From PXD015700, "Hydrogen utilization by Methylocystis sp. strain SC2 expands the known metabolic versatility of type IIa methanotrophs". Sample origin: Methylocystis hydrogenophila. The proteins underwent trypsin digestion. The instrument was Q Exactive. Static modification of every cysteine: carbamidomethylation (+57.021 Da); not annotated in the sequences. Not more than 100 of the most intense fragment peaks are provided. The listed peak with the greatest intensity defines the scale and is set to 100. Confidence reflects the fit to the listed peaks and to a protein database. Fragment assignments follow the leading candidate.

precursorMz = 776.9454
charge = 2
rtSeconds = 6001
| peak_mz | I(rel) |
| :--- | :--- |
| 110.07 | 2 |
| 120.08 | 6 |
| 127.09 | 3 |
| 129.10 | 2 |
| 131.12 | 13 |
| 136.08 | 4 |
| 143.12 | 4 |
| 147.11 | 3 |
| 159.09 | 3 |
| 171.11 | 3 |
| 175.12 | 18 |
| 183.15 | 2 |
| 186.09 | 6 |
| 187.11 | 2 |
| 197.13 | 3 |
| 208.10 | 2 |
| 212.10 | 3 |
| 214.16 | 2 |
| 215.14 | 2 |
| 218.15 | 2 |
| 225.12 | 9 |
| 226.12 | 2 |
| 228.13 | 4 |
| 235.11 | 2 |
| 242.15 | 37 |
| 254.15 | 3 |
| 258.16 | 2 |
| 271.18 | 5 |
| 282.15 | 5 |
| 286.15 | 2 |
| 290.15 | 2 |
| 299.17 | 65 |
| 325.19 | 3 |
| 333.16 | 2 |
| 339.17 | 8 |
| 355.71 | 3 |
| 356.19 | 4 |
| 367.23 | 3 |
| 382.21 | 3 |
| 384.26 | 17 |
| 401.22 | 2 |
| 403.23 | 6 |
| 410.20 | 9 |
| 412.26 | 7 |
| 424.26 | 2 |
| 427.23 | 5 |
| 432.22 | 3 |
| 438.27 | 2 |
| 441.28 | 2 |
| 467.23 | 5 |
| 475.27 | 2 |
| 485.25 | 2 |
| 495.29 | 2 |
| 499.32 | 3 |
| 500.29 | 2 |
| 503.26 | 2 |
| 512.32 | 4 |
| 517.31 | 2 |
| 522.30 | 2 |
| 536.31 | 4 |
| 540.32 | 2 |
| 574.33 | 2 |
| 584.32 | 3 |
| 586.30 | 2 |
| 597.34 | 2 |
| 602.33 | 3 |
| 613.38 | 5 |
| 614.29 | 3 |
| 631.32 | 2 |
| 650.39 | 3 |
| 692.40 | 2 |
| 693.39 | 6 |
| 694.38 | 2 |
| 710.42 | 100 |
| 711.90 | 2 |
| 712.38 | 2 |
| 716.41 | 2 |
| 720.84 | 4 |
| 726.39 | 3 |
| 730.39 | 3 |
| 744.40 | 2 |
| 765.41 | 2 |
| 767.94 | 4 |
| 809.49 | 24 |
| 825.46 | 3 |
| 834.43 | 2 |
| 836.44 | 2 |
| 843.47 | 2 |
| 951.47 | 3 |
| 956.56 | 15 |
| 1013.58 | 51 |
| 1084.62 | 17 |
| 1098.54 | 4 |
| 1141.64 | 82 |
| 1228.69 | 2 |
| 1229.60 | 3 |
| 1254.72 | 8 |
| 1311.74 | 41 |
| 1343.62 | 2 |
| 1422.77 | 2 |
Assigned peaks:
175.12	y1
290.15	y2
403.23	y3
710.42	y6
809.49	y7
956.56	y8
1013.58	y9
1084.62	y10
1141.64	y11
1254.72	y12
1311.74	y13
242.15	b2
299.17	b3
412.26	b4
540.32	b6
597.34	b7
744.40	b8
843.47	b9
692.40	y6-H2O
693.39	y6-NH3
1422.77	y14-NH3
711.90	y14-NH3++
225.12	b2-NH3
282.15	b3-NH3
522.30	b6-H2O
726.39	b8-H2O
825.46	b9-H2O
214.16	a2
271.18	a3
384.26	a4
512.32	a6
716.41	a8
767.94	p-H2O++
143.12	internal GI-CO
171.11	internal GI
186.09	internal QG
197.13	internal VP
228.13	internal GIG
333.16	internal GAGF
356.19	internal QGIG
401.22	internal GFVP
536.31	internal PPILD
120.08	immonium F
Potential peptides:
1. IQGIGAGFVPPILDR	99%
Modified residues: none; Share of listed intensity explained: 77%; Bonds covered: 11 of 14; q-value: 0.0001